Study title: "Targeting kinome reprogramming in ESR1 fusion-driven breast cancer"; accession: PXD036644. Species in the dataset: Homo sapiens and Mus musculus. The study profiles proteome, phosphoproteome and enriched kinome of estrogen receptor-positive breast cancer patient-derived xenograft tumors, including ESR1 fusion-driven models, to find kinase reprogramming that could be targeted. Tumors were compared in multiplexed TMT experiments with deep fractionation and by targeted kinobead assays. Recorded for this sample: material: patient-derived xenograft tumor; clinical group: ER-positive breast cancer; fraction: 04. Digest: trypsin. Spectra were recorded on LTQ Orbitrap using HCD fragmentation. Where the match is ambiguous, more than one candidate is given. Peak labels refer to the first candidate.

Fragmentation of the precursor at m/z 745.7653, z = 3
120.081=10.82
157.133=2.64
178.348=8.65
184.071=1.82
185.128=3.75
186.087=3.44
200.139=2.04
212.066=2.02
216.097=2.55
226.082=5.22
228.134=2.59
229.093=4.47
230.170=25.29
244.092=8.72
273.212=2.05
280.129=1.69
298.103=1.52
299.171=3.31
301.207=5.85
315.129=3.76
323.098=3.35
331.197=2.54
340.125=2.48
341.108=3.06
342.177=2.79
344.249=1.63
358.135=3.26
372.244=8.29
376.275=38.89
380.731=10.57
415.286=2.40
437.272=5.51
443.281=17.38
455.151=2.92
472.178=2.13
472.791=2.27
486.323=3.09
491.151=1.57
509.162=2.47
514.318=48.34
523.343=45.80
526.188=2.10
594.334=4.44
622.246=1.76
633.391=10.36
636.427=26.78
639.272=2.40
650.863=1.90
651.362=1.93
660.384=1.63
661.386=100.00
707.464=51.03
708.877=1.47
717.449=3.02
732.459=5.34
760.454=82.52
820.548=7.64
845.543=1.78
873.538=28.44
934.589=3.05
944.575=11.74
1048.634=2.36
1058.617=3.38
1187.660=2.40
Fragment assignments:
376.275  y1
523.343  y2
636.427  y3
707.464  y4
820.548  y5
934.589  y6
1048.634  y7
301.207  b1
372.244  b2
443.281  b3
514.318  b4
661.386  b5
760.454  b6
873.538  b7
944.575  b8
1058.617  b9
1187.660  b10
273.212  a1
344.249  a2
415.286  a3
486.323  a4
633.391  a5
732.459  a6
845.543  a7
157.133  internal LA-CO
185.128  internal LA
186.087  internal AN
200.139  internal NI-CO
216.097  internal NE-CO
226.082  internal NE-H2O
228.134  internal NI
229.093  internal NN
244.092  internal NE
299.171  internal LAN
315.129  internal ANE
340.125  internal NEN-H2O
342.177  internal NNI
358.135  internal NEN
472.178  internal NENN
120.081  immonium F
230.170  tag ion
Peptide matches:
* (+229.16)-AAAAFVLANENNIALFK(+229.16) (0.99)
Mods: a TMT 6/10/11-plex tag on the N-terminus and a TMT 6/10/11-plex tag on K17
Formula: C98[13C]8H169N23[15N]2O27
Theoretical neutral mass: 2234.2829 Da
Mass error: -3.9 ppm
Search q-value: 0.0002
Species: Homo sapiens
Observed mass: 2234.274 Da
Residues whose order the peaks leave open: none